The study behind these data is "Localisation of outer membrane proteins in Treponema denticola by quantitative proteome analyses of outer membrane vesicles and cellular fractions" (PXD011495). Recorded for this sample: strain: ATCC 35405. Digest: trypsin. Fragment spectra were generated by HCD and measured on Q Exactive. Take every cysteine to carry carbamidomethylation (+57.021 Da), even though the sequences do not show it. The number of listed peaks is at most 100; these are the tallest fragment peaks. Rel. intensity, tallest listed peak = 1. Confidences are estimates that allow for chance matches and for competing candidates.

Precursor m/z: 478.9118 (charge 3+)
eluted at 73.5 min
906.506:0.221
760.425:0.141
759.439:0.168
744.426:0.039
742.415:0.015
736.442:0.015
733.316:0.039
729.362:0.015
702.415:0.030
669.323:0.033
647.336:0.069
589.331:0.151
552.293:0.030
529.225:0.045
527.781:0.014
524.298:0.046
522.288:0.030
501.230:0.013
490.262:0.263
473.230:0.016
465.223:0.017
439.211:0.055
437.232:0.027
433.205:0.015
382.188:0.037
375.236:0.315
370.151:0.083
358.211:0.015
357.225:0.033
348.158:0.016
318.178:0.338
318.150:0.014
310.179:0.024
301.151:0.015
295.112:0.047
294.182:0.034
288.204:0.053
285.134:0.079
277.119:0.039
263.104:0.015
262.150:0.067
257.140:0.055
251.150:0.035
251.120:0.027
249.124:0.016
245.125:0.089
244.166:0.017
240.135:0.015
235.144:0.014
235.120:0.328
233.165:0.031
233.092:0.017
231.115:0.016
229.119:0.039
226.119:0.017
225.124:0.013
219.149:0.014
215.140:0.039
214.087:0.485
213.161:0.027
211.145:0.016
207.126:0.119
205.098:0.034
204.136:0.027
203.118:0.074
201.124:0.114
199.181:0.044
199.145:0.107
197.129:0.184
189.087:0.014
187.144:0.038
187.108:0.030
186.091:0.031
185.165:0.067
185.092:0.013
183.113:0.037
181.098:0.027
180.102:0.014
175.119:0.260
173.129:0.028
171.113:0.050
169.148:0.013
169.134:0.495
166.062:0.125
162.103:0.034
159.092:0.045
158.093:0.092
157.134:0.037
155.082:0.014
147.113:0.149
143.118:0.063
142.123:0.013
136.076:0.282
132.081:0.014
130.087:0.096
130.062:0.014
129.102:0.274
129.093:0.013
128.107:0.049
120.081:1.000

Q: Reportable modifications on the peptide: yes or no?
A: Yes, the peptide is modified: oxidation on M2.

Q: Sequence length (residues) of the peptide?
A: The peptide is 12 residues long.

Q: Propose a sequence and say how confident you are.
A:
1) FM(+15.99)PHFGIVDISR: almost certain

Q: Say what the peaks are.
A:
* 120.081 = imm. F
* 158.093 = y1-17
* 175.119 = y1
* 231.115 = b2-64
* 245.125 = y2-17
* 262.150 = y2
* 295.112 = b2
* 357.225 = y3-18
* 358.211 = y3-17
* 375.236 = y3
* 382.188 = internal-PHF
* 439.211 = internal-PHFG
* 465.223 = b4-64
* 490.262 = y4
* 501.230 = a4
* 522.288 = y9^2+
* 529.225 = b4
* 552.293 = internal-PHFGI
* 589.331 = y5
* 702.415 = y6
* 733.316 = b6
* 742.415 = y7-17
* 759.439 = y7
* 906.506 = y8

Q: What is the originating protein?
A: Metallo-beta-lactamase family protein (TDE_2498, Q73JT7), residues 109 to 120.

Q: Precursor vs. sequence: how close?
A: The error is +0.7 ppm, given a calculated m/z of 478.9115.

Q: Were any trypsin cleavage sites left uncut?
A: No.